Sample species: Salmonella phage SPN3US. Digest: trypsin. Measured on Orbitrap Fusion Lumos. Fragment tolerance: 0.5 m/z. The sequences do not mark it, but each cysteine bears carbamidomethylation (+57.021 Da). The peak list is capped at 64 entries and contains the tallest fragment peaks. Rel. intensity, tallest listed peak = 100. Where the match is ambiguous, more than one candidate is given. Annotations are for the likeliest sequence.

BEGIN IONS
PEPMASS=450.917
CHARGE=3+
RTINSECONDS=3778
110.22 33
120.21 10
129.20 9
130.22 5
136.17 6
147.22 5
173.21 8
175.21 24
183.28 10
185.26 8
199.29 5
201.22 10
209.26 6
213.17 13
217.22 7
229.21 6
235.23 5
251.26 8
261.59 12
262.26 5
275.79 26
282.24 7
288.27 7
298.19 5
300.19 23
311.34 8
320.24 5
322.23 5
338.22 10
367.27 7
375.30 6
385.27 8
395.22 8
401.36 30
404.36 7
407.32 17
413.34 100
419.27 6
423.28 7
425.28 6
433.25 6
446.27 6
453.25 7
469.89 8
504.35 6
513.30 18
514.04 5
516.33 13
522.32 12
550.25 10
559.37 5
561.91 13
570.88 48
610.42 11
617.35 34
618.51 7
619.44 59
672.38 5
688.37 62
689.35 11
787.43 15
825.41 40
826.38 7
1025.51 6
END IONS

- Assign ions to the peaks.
  175.21 [y1], 288.27 [y2], 401.36 [y3], 201.22 [y3²⁺], 516.33 [y4], 617.35 [y5], 688.37 [y6], 825.41 [y7], 469.89 [y8²⁺], 1025.51 [y9], 513.30 [y9²⁺], 570.88 [y10²⁺], 619.44 [y11²⁺], 561.91 [y10-H2O²⁺], 610.42 [y11-H2O²⁺], 395.22 [b4-H2O], 183.28 [a2], 298.19 [a3], 385.27 [a4], 413.34 [y7²⁺ or b4], 110.22 [imm(H)], 618.51 [y5 iso1], 689.35 [y6 iso1], 826.38 [y7 iso1]

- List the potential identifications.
  LPDSLHATDLLR (prob. 99%)

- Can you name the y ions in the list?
  y1, y2, y3, y4, y5, y6, y7, y8, y9, y10 and y11.

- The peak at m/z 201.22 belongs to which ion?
  m/z 201.22 is identified as y3²⁺, representing the last 3 residues (LLR), charge 2+.

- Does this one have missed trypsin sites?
  Missed cleavages: none.